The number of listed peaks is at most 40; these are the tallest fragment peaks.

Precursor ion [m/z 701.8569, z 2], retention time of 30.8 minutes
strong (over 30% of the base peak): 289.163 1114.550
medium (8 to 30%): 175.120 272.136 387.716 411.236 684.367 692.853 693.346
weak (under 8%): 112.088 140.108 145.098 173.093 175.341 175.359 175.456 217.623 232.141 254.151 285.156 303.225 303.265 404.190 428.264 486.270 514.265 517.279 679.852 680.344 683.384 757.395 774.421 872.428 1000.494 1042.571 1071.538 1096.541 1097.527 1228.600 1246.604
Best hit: ATVNQDTRLDNR 99%
Chemical formula: C55H95N21O22; Share of listed intensity explained: 81%; Bonds covered: 7 of 11; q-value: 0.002; Neutral mass: 1401.699 Da; Order taken from the database: A1-T2, V3-Q5, T7-R8
Matched peaks: 112.09 Imm-R-NH3 | 145.10 a2 | 173.09 b2 | 175.12 y1 | 254.15 b3-H2O | 272.14 y2-NH3 | 289.16 y2 | 387.72 y6++ | 404.19 y3 | 486.27 a5 | 514.27 b5 | 517.28 y4 | 692.85 prec-H2O++ | 693.35 prec-NH3++ | 757.40 y6-NH3 | 774.42 y6 | 872.43 y7-NH3 | 1096.54 b10-H2O | 1097.53 b10-NH3 | 1114.55 b10 | 1228.60 b11

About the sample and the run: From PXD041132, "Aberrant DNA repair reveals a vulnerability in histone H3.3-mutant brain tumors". Organism(s): Homo sapiens. Conditions of this sample: strain: U2OS; material: cells (histone gel bands from total extract). The protease used was trypsin. These are HCD spectra acquired on Q Exactive HF.